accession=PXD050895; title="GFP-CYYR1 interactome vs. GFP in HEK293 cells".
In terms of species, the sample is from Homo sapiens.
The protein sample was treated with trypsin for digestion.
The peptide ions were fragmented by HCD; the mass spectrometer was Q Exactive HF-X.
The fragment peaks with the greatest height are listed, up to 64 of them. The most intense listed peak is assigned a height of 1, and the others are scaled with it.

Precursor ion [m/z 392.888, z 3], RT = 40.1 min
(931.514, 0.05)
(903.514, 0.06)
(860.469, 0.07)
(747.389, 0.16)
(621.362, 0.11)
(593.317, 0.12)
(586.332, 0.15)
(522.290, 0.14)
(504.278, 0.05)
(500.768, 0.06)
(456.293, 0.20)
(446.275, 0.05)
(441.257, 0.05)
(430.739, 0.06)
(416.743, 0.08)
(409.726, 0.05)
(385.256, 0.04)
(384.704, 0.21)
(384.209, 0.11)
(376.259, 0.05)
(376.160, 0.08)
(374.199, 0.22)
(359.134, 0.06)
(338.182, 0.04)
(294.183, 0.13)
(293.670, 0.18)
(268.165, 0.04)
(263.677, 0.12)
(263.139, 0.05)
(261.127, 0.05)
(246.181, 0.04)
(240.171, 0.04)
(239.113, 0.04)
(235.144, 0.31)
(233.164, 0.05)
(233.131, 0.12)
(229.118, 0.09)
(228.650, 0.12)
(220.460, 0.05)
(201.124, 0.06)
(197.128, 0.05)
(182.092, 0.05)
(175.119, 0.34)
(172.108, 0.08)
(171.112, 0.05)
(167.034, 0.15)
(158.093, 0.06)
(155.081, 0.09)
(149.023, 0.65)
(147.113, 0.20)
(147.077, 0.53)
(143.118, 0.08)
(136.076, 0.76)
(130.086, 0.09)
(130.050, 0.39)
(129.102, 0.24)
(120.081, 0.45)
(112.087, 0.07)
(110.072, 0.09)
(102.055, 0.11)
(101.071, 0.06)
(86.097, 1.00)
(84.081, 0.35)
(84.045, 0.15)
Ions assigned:
mz,ion
147.077,y1
593.317,b5
747.389,b7
374.199,b7^2+
860.469,b8
430.739,b8^2+
931.514,b9
130.050,y1-NH3
229.118,y2-NH3
903.514,a9
268.165,int. GLP
84.045,E-H2O immonium
86.097,L/I immonium
101.071,Q immonium
102.055,E immonium
110.072,H immonium
112.087,R-NH3 immonium
Candidate: RHEGLPGLAVQ - high
Formula: C51H85N17O15
Cleavages seen: 5 of 10
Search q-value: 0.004
Protein: Fatty acid synthase (FASN, P49327)
Location: 2049-2059
Precursor neutral mass: 1175.642 Da
Order not shown by the fragments: R1-L5, P6-G7